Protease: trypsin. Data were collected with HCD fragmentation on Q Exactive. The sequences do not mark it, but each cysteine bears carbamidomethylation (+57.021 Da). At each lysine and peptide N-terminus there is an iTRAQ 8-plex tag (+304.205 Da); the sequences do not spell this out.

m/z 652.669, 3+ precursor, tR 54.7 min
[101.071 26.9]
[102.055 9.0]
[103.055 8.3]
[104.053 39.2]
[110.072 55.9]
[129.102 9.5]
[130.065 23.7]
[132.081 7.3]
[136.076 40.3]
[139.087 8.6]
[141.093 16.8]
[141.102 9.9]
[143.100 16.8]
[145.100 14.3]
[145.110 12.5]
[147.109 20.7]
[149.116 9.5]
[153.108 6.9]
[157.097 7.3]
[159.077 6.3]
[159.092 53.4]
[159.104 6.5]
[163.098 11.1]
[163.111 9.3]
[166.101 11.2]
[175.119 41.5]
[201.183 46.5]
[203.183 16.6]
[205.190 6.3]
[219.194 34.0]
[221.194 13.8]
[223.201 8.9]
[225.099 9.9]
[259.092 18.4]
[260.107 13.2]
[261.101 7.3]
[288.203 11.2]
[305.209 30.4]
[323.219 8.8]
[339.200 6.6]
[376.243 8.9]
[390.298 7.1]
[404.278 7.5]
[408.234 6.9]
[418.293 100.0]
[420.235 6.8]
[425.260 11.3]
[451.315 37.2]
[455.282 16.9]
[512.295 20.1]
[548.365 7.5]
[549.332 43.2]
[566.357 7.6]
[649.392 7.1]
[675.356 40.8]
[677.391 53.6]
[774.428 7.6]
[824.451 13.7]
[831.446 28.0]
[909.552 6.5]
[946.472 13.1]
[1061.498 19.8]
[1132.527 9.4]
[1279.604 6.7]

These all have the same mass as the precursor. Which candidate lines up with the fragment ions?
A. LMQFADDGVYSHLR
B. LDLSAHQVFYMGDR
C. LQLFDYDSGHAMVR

A
Per candidate, the matched b and y ions number 15 for A, 2 for B and 2 for C.

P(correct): 0.99
Explained peaks: {"418.29": "b1", "110.07": "Imm-H", "677.39": "b3", "549.33": "b2", "175.12": "y1", "675.36": "y5", "136.08": "Imm-Y", "104.05": "Imm-M", "305.21": "whole tag", "831.45": "y7", "101.07": "Imm-Q", "512.30": "y4", "1061.50": "y9", "824.45": "b4", "260.11": "int. MQ", "946.47": "y8", "425.26": "y3", "288.20": "y2", "225.10": "int. SH", "129.10": "int. GV-28", "1132.53": "y10", "774.43": "y6", "157.10": "int. GV", "649.39": "a3", "390.30": "a1", "408.23": "y3-17", "1279.60": "y11"}